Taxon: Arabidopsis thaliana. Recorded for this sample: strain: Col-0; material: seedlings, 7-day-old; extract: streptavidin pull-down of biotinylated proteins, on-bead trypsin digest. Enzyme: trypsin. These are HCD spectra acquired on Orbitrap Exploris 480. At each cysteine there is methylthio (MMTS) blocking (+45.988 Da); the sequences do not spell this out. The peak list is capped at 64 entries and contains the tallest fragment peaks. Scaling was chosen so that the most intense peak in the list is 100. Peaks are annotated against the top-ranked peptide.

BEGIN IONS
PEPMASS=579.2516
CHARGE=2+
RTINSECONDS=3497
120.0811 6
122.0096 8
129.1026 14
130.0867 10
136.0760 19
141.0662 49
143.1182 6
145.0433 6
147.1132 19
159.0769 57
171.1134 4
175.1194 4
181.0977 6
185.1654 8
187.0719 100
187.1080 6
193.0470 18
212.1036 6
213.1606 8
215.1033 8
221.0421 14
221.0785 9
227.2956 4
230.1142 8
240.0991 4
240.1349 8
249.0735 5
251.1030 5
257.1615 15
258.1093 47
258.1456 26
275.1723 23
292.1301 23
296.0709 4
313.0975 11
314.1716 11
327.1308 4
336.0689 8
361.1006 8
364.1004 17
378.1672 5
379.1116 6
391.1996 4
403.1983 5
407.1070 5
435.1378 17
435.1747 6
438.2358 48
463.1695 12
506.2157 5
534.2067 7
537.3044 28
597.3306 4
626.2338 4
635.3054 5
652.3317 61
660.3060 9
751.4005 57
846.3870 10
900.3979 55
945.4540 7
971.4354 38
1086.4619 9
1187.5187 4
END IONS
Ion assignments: 147.1132: y1+ +K, 275.1723: y2+ +Q, 438.2358: y3+ +Y, 537.3044: y4+ +V, 652.3317: y5+ +D, 751.4005: y6+ +V, 900.3979: y7+ +C, 971.4354: y8+ +A, 1086.4619: y9+ +D, 187.0719: b2+ +AD, 258.1093: b3+ +A, 407.1070: b4+ +C, 129.1026: y1-H2O+, 130.0867: y1-NH3+, 257.1615: y2-H2O+, 258.1456: y2-NH3+, 635.3054: y5-NH3+, 240.0991: b3-H2O+, 159.0769: a2+, 230.1142: a3+, 379.1116: a4+, 187.1080: internal VD-CO, 193.0470: internal AC-CO, 215.1033: internal VD, 221.0421: internal AC, 221.0785: internal CV-CO, 249.0735: internal CV, 292.1301: internal YQ, 314.1716: internal VDV, 336.0689: internal DAC, 364.1004: internal CVD, 378.1672: internal DVY, 391.1996: internal VYQ, 435.1378: internal DACV, 463.1695: internal CVDV, 136.0760: Imm-Y
Candidates, best first:
1. ADACVDVYQK (confident)
Modifications: only the fixed ones | Chemical formula: C48H76N12O17S2 | Monoisotopic mass: 1156.4893 Da | Precursor error: -0.5 ppm | Share of listed intensity explained: 79% | Observed mass: 1156.489 Da | Residues whose order the peaks leave open: none